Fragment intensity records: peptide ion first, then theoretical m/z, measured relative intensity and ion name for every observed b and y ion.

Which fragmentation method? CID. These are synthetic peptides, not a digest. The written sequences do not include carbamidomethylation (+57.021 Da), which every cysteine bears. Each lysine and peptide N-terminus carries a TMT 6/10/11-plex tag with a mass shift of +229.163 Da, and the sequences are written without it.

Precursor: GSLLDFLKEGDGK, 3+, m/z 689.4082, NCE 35
1091.646=20 y6
975.571=50 b7
890.516=20 y12^2+
862.487=70 b6
817.464=999 b11^2+
790.458=50 y10^2+
759.950=40 b10^2+
734.388=210 y5
731.440=210 b9^2+
715.419=619 b5
676.403=669 y8^2+
605.346=180 y4
602.869=50 y7^2+
600.392=80 b4
548.324=40 y3
546.327=120 y6^2+
487.308=70 b3
433.297=819 y2
376.276=20 y1
374.224=30 b2
287.192=20 b1

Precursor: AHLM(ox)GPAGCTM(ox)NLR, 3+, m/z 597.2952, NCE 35
1092.492=421 y10
1035.471=210 y9
938.418=210 y8
867.381=841 y7
810.360=315 y6
808.383=158 b13^2+
755.407=368 b5
751.841=105 b12^2+
698.386=473 b4
676.810=315 y12^2+
650.329=263 y5
621.302=105 b10^2+
620.268=210 y11^2+
570.778=210 b9^2+
551.350=473 b3
549.281=158 y4
546.750=946 y10^2+
518.239=421 y9^2+
490.763=315 b8^2+
462.252=579 b7^2+
438.266=999 b2
426.734=315 b6^2+
405.683=53 y6^2+
402.246=105 y3
378.207=841 b5^2+
349.696=841 b4^2+
301.207=105 b1
276.179=263 b3^2+

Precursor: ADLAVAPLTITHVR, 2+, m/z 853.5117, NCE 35
1531.905=60 b13
1432.836=60 b12
1405.816=160 y13
1295.777=50 b11
1290.789=629 y12
1194.729=30 b10
1177.705=440 y11
1106.668=470 y10
1081.646=50 b9
1007.600=829 y9
980.598=60 b8
936.562=999 y8
867.514=10 b7
839.510=20 y7
770.461=779 b6
766.456=80 b13^2+
726.426=40 y6
716.922=80 b12^2+
699.424=819 b5
625.378=30 y5
600.355=819 b4
589.356=20 y11^2+
529.318=360 b3
512.294=60 y4
468.785=20 y8^2+
416.234=959 b2
411.246=20 y3
301.207=90 b1
274.187=20 y2

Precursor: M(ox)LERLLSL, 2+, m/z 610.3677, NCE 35
1088.634=10 b7
1001.602=270 b6
888.517=30 b5
843.530=400 y7
775.433=30 b4
730.446=150 y6
619.332=270 b3
544.820=849 b7^2+
501.304=999 b6^2+
490.290=170 b2
445.302=200 y4
422.269=40 y7^2+
388.220=300 b4^2+
377.206=200 b1
365.727=20 y6^2+
332.218=20 y3
301.205=20 y5^2+
219.134=140 y2

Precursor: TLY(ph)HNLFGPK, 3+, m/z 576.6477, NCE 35
904.545=20 y6
824.391=50 b4
790.502=90 y5
687.332=30 b3
677.418=509 y4
676.834=20 b9^2+
628.307=360 b8^2+
599.797=240 b7^2+
530.350=619 y3
526.262=999 b6^2+
521.306=10 y7^2+
473.328=390 y2
469.720=450 b5^2+
452.776=20 y6^2+
444.302=10 b2
412.699=50 b4^2+
376.276=240 y1
237.168=10 y2^2+

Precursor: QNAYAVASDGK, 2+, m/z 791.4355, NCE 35
1224.642=170 y10
1206.595=40 b10
1149.574=759 b9
1110.599=110 y9
1039.562=220 y8
1034.547=60 b8
947.515=170 b7
876.499=619 y7
805.462=140 y6
777.409=360 b5
706.393=699 y5
635.356=180 y4
548.324=80 y3
543.309=190 b3
472.272=130 b2
433.297=999 y2
376.276=50 y1
358.229=110 b1

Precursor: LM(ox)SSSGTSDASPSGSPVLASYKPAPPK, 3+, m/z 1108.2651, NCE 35
1977.964=20 b19
1906.927=10 b18
1726.067=70 y12
1629.014=10 y11
1597.721=90 b15
1529.946=50 y10
1510.689=20 b14
1490.771=70 y26^2+
1474.260=40 b26^2+
1453.668=30 b13
1425.733=20 b25^2+
1417.253=130 y25^2+
1416.861=140 y9
1377.207=290 b24^2+
1373.737=20 y24^2+
1345.824=220 y8
1341.688=20 b23^2+
1330.221=60 y23^2+
1293.162=999 b22^2+
1286.705=70 y22^2+
1269.583=230 b11
1258.792=60 y7
1258.194=30 y21^2+
1207.670=80 y20^2+
1182.551=120 b10
1164.154=40 y19^2+
1111.514=50 b9
1095.729=100 y6
1071.122=190 y17^2+
1027.606=490 y16^2+
996.487=40 b8
979.080=30 y15^2+
935.564=50 y14^2+
909.455=30 b7
907.053=50 y13^2+
863.537=300 y12^2+
808.407=10 b6
765.476=130 y10^2+
751.386=30 b5
738.471=529 y5
708.934=120 y9^2+
673.416=140 y8^2+
664.354=20 b4
641.418=60 y4
629.900=80 y7^2+
577.322=10 b3
570.381=599 y3
548.368=80 y6^2+
490.290=20 b2
473.328=90 y2
376.276=240 y1
343.254=20 b1

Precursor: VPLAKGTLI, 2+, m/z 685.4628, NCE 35
1041.687=999 y8
1024.692=20 b6
944.634=20 y7
831.550=60 y6
760.513=60 y5
619.915=150 b8^2+
610.413=50 b4
563.373=220 b7^2+
539.375=20 b3
521.347=120 y8^2+
512.850=40 b6^2+
484.339=70 b5^2+
329.239=430 b1

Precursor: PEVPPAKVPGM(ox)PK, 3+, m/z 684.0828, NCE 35
1276.803=20 b8
873.507=30 y6
837.986=20 b12^2+
820.477=10 b6
797.991=170 y11^2+
789.460=110 b11^2+
774.438=290 y5
749.440=60 b5
748.457=500 y10^2+
699.931=30 y9^2+
677.385=20 y4
652.387=70 b4
651.404=180 y8^2+
638.905=999 b8^2+
620.364=10 y3
615.886=20 y7^2+
589.371=330 b7^2+
555.334=340 b3
473.328=150 y2
456.266=250 b2
387.723=20 y5^2+
376.276=30 y1

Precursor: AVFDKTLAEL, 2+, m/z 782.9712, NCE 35
1304.798=10 b8
1264.735=100 y9
1165.667=170 y8
1120.677=20 b6
1019.629=50 b5
1018.598=80 y7
903.571=559 y6
717.424=999 b9^2+
662.371=679 b4
652.903=659 b8^2+
632.871=10 y9^2+
617.384=480 b7^2+
560.842=330 b6^2+
547.344=90 b3
546.313=40 y5
510.318=100 b5^2+
400.276=120 b2
301.207=110 b1